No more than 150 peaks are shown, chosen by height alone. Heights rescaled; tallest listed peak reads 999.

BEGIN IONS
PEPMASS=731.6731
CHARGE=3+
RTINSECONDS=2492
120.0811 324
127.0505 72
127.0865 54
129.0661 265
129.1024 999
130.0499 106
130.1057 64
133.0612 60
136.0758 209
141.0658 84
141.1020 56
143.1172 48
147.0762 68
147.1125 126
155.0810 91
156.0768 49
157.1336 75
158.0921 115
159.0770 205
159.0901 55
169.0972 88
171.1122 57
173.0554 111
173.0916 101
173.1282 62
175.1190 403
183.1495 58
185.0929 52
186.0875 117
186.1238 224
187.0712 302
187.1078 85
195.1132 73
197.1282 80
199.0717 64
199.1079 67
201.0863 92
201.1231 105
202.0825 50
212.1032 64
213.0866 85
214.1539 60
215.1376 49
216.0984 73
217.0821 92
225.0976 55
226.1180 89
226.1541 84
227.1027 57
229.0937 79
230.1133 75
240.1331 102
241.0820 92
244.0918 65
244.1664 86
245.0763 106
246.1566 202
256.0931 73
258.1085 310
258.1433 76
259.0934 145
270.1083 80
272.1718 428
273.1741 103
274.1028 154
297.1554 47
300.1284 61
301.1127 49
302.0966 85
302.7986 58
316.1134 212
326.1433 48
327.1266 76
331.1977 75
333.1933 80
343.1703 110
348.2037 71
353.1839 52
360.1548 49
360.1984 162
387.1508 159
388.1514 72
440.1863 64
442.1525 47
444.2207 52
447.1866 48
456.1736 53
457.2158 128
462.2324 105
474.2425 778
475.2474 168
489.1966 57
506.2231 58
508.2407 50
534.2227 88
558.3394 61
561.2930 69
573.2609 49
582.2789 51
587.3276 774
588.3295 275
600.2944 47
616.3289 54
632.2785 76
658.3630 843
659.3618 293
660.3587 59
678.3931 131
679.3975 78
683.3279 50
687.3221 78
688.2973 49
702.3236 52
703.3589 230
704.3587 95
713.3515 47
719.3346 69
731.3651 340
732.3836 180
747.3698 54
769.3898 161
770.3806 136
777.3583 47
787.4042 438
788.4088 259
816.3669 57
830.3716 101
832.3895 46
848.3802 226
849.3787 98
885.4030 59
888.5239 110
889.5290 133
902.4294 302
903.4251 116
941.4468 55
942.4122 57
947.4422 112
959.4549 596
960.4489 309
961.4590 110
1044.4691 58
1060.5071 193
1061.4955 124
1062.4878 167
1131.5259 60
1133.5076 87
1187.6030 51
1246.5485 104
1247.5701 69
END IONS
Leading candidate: AGEEFGKEVN[Deamidated]ATGDEAINNAR (very high, 98%)
Mods: deamidation on N10
Formula: C90H141N27O37
Precursor error: -0.3 ppm
Share of listed intensity explained: 59%
Measured neutral mass: 2191.997 Da
Residues the ladder does not order: G6-K7
Peak identities: 120.0811 -> imm F, 129.0661 -> b2, 141.0658 -> TG-H2O internal, 155.0810 -> AT-H2O internal, 158.0921 -> y1-NH3, 159.0770 -> TG internal, 173.0554 -> GD internal, 173.0916 -> AT internal, 175.1190 -> y1, 186.0875 -> NA internal, 186.1238 -> GK internal, 187.0712 -> GE internal, 201.0863 -> EA internal, 217.0821 -> DE-CO internal, 229.0937 -> NN internal, 230.1133 -> a3, 240.1331 -> KE-H2O internal, 241.0820 -> EE-H2O internal, 245.0763 -> DE internal, 246.1566 -> y2, 256.0931 -> TGD-H2O internal, 258.1085 -> b3, 258.1433 -> KE internal, 259.0934 -> EE internal, 274.1028 -> TGD internal, 300.1284 -> NNA internal, 302.0966 -> GDE internal, 316.1134 -> GEE internal, 333.1933 -> FGK internal, 343.1703 -> y3-NH3, 360.1984 -> y3, 387.1508 -> b4, 388.1514 -> b4 13C, 457.2158 -> y4-NH3, 462.2324 -> EFGK internal, 474.2425 -> y4, 475.2474 -> y4 13C, 506.2231 -> a5, 534.2227 -> b5, 587.3276 -> y5, 588.3295 -> y5 13C, 658.3630 -> y6, 659.3618 -> y6 13C, 719.3346 -> b7, 769.3898 -> y7-H2O, 770.3806 -> y7-NH3, 787.4042 -> y7, 788.4088 -> y7 13C, 830.3716 -> b8-H2O, 848.3802 -> b8, 849.3787 -> b8 13C, 885.4030 -> y8-NH3, 902.4294 -> y8, 903.4251 -> y8 13C, 941.4468 -> y9-H2O, 947.4422 -> b9, 959.4549 -> y9, 1044.4691 -> b10-H2O, 1060.5071 -> y10, 1061.4955 -> y20^2, 1062.4878 -> b10, 1131.5259 -> y11, 1133.5076 -> b11

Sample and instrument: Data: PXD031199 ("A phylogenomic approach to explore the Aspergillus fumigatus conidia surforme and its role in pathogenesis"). Sample details: material: conidial surface peptides (trypsin shaving); medium: potato dextrose agar. The peptides come from proteins digested with trypsin. For these measurements the instrument was Q Exactive HF.